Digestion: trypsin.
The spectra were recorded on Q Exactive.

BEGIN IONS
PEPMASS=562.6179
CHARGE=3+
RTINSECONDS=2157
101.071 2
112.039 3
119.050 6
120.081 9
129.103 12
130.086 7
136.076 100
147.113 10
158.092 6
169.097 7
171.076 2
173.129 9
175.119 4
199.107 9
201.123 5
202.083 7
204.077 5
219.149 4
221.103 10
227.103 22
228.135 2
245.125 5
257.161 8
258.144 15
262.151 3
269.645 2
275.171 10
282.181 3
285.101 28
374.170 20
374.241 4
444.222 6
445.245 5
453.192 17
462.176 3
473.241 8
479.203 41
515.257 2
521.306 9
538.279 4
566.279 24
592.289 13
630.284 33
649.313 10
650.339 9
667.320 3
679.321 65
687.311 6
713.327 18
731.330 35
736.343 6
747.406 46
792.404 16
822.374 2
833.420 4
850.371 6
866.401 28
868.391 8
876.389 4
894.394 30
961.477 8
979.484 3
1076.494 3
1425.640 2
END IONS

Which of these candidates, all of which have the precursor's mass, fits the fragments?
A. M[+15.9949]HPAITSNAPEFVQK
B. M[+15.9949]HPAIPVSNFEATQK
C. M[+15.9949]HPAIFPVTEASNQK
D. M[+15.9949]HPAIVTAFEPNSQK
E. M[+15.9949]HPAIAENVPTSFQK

M[+15.9949]HPAITSNAPEFVQK, choice A. Number of matched b and y ions: 12 for A, 6 for B, 7 for C, 6 for D and 7 for E.

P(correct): 99%
Peak labels: [(101.071, "Imm-Q"), (120.081, "Imm-F"), (129.103, "y1-H2O"), (130.086, "y1-NH3"), (147.113, "y1"), (221.103, "b2-CH4SO"), (227.103, "b4++"), (257.161, "y2-H2O"), (258.144, "y2-NH3"), (275.171, "y2"), (282.181, "PAI internal"), (285.101, "b2"), (374.170, "PEF internal"), (374.241, "y3"), (453.192, "b4"), (473.241, "PEFV internal"), (521.306, "y4"), (538.279, "a5"), (566.279, "b5"), (649.313, "b6-H2O"), (650.339, "y5"), (667.320, "b6"), (736.343, "b7-H2O"), (747.406, "y6"), (850.371, "b8-H2O"), (868.391, "b8")]
Probable second peptide in the scan: TRADADTYISLGC[+57.0215]SR/3 at m/z 562.60, with y1 175.119, y2 262.151, b4 444.222, y4 479.203, b5 515.257, y5 592.289, b6 630.284, y6 679.321, b7 731.330, y7 792.404, b8 894.394